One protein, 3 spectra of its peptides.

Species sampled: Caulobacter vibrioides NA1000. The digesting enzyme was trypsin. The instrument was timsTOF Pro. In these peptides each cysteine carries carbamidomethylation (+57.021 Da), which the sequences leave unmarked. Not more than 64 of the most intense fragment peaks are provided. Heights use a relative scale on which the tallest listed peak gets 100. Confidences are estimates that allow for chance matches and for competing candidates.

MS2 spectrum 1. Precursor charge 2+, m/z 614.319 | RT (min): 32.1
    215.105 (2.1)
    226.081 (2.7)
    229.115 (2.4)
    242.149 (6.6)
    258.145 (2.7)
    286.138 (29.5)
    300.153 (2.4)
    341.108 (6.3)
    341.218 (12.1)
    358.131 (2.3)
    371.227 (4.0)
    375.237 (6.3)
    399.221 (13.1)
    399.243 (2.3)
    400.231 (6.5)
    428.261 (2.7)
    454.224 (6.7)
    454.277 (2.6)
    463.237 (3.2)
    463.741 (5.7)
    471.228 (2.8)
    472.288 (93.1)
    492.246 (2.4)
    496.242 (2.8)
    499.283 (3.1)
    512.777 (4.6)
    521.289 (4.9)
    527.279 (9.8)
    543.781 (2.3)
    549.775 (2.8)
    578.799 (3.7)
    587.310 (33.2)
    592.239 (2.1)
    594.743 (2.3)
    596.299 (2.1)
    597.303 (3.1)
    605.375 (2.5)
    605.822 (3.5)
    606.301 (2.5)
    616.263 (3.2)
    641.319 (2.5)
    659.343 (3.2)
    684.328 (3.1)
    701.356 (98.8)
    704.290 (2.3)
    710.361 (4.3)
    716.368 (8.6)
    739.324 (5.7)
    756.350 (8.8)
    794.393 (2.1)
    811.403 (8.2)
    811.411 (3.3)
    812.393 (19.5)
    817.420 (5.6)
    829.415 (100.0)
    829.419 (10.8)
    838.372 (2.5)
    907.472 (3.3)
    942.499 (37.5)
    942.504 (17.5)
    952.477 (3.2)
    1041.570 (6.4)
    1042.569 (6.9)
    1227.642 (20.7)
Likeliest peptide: ADVLQNDPTVR
Chance of being right: 0.99
Lower-ranked matches: none
Peaks accounted for:
    215.105 (2.1) "?"
    226.081 (2.7) "?"
    229.115 (2.4) "?"
    242.149 (6.6) "int. LQ"
    258.145 (2.7) "a3"
    286.138 (29.5) "b3"
    300.153 (2.4) "?"
    341.108 (6.3) "?"
    341.218 (12.1) "int. VLQ"
    358.131 (2.3) "?"
    371.227 (4.0) "a4"
    375.237 (6.3) "y3"
    399.221 (13.1) "b4"
    399.243 (2.3) "?"
    400.231 (6.5) "?"
    428.261 (2.7) "?"
    454.224 (6.7) "?"
    454.277 (2.6) "y4-18"
    463.237 (3.2) "y8-17^2+"
    463.741 (5.7) "?"
    471.228 (2.8) "?"
    472.288 (93.1) "y4"
    492.246 (2.4) "?"
    496.242 (2.8) "?"
    499.283 (3.1) "a5"
    512.777 (4.6) "y9-17^2+"
    521.289 (4.9) "y9^2+"
    527.279 (9.8) "b5"
    543.781 (2.3) "?"
    549.775 (2.8) "?"
    578.799 (3.7) "y10^2+"
    587.310 (33.2) "y5"
    592.239 (2.1) "?"
    594.743 (2.3) "?"
    596.299 (2.1) "?"
    597.303 (3.1) "?"
    605.375 (2.5) "?"
    605.822 (3.5) "?"
    606.301 (2.5) "?"
    616.263 (3.2) "?"
    641.319 (2.5) "b6"
    659.343 (3.2) "?"
    684.328 (3.1) "y6-17"
    701.356 (98.8) "y6"
    704.290 (2.3) "?"
    710.361 (4.3) "?"
    716.368 (8.6) "?"
    739.324 (5.7) "b7-17"
    756.350 (8.8) "b7"
    794.393 (2.1) "?"
    811.403 (8.2) "y7-18"
    811.411 (3.3) "?"
    812.393 (19.5) "y7-17"
    817.420 (5.6) "?"
    829.415 (100.0) "y7"
    829.419 (10.8) "?"
    838.372 (2.5) "?"
    907.472 (3.3) "?"
    942.499 (37.5) "y8"
    942.504 (17.5) "?"
    952.477 (3.2) "?"
    1041.570 (6.4) "y9"
    1042.569 (6.9) "y9 isotope"
    1227.642 (20.7) "?"

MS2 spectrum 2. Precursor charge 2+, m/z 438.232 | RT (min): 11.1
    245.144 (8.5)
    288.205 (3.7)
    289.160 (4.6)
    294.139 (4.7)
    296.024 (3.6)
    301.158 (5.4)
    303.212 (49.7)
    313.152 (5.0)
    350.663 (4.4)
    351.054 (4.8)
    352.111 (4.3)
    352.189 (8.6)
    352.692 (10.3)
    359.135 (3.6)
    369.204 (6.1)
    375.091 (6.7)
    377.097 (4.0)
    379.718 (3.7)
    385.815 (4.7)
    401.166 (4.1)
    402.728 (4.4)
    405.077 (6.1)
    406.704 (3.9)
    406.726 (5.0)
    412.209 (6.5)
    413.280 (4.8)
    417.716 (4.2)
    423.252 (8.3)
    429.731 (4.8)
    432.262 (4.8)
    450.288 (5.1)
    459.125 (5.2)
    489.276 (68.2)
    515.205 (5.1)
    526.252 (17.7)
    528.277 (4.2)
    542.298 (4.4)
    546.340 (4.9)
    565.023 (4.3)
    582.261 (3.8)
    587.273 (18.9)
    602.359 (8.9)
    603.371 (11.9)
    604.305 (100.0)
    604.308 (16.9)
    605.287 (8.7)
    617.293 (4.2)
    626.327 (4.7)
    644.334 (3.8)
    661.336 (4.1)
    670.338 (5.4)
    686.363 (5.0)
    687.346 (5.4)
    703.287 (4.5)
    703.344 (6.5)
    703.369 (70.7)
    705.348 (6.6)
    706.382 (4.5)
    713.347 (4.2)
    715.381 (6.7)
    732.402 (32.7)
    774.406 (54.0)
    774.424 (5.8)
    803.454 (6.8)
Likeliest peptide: TAVDGEKR
Chance of being right: 0.99
Lower-ranked matches: none
Peaks accounted for:
    245.144 (8.5) "y4^2+"
    288.205 (3.7) "?"
    289.160 (4.6) "?"
    294.139 (4.7) "y5-17^2+"
    296.024 (3.6) "?"
    301.158 (5.4) "?"
    303.212 (49.7) "y2"
    313.152 (5.0) "?"
    350.663 (4.4) "?"
    351.054 (4.8) "?"
    352.111 (4.3) "?"
    352.189 (8.6) "y6^2+"
    352.692 (10.3) "?"
    359.135 (3.6) "?"
    369.204 (6.1) "?"
    375.091 (6.7) "?"
    377.097 (4.0) "?"
    379.718 (3.7) "?"
    385.815 (4.7) "?"
    401.166 (4.1) "int. VDGE"
    402.728 (4.4) "?"
    405.077 (6.1) "?"
    406.704 (3.9) "?"
    406.726 (5.0) "?"
    412.209 (6.5) "?"
    413.280 (4.8) "?"
    417.716 (4.2) "?"
    423.252 (8.3) "?"
    429.731 (4.8) "?"
    432.262 (4.8) "?"
    450.288 (5.1) "?"
    459.125 (5.2) "?"
    489.276 (68.2) "y4"
    515.205 (5.1) "?"
    526.252 (17.7) "?"
    528.277 (4.2) "?"
    542.298 (4.4) "?"
    546.340 (4.9) "?"
    565.023 (4.3) "?"
    582.261 (3.8) "?"
    587.273 (18.9) "y5-17"
    602.359 (8.9) "?"
    603.371 (11.9) "?"
    604.305 (100.0) "y5"
    604.308 (16.9) "?"
    605.287 (8.7) "?"
    617.293 (4.2) "?"
    626.327 (4.7) "?"
    644.334 (3.8) "?"
    661.336 (4.1) "?"
    670.338 (5.4) "?"
    686.363 (5.0) "?"
    687.346 (5.4) "?"
    703.287 (4.5) "?"
    703.344 (6.5) "?"
    703.369 (70.7) "y6"
    705.348 (6.6) "?"
    706.382 (4.5) "?"
    713.347 (4.2) "?"
    715.381 (6.7) "?"
    732.402 (32.7) "?"
    774.406 (54.0) "y7"
    774.424 (5.8) "?"
    803.454 (6.8) "?"

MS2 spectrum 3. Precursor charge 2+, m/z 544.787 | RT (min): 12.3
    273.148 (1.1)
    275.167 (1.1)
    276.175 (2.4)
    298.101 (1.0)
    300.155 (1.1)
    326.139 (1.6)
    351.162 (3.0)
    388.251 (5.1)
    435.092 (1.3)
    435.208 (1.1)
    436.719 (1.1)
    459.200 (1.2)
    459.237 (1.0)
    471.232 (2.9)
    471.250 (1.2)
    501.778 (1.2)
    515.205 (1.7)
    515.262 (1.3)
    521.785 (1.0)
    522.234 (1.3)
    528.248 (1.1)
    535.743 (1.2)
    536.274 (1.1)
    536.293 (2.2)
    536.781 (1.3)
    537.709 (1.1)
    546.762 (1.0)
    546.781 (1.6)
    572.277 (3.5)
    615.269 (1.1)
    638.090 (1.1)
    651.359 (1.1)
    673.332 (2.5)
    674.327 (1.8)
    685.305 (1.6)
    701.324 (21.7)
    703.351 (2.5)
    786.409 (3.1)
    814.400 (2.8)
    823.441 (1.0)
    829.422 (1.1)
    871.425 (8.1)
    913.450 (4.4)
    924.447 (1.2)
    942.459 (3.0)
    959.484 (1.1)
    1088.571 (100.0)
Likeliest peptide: RGEQTEIGAK
Chance of being right: 0.99
Lower-ranked matches: none
Peaks accounted for:
    273.148 (1.1) "?"
    275.167 (1.1) "y3"
    276.175 (2.4) "?"
    298.101 (1.0) "?"
    300.155 (1.1) "int. EIG"
    326.139 (1.6) "?"
    351.162 (3.0) "b6^2+"
    388.251 (5.1) "y4"
    435.092 (1.3) "?"
    435.208 (1.1) "?"
    436.719 (1.1) "?"
    459.200 (1.2) "?"
    459.237 (1.0) "?"
    471.232 (2.9) "b4"
    471.250 (1.2) "?"
    501.778 (1.2) "?"
    515.205 (1.7) "?"
    515.262 (1.3) "?"
    521.785 (1.0) "?"
    522.234 (1.3) "?"
    528.248 (1.1) "?"
    535.743 (1.2) "?"
    536.274 (1.1) "precursor-17^2+"
    536.293 (2.2) "?"
    536.781 (1.3) "precursor-17^2+ isotope"
    537.709 (1.1) "?"
    546.762 (1.0) "?"
    546.781 (1.6) "?"
    572.277 (3.5) "b5"
    615.269 (1.1) "?"
    638.090 (1.1) "?"
    651.359 (1.1) "?"
    673.332 (2.5) "?"
    674.327 (1.8) "?"
    685.305 (1.6) "?"
    701.324 (21.7) "b6"
    703.351 (2.5) "?"
    786.409 (3.1) "a7"
    814.400 (2.8) "b7"
    823.441 (1.0) "?"
    829.422 (1.1) "?"
    871.425 (8.1) "b8"
    913.450 (4.4) "?"
    924.447 (1.2) "b9-18"
    942.459 (3.0) "b9"
    959.484 (1.1) "?"
    1088.571 (100.0) "precursor"

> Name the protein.
TonB-dependent receptor (CCNA_03023, A0A0H3CAJ6).

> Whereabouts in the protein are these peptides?
ADVLQNDPTVR (91-101), TAVDGEKR (225-232), RGEQTEIGAK (526-535).

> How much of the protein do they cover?
29 of its 721 residues (4%).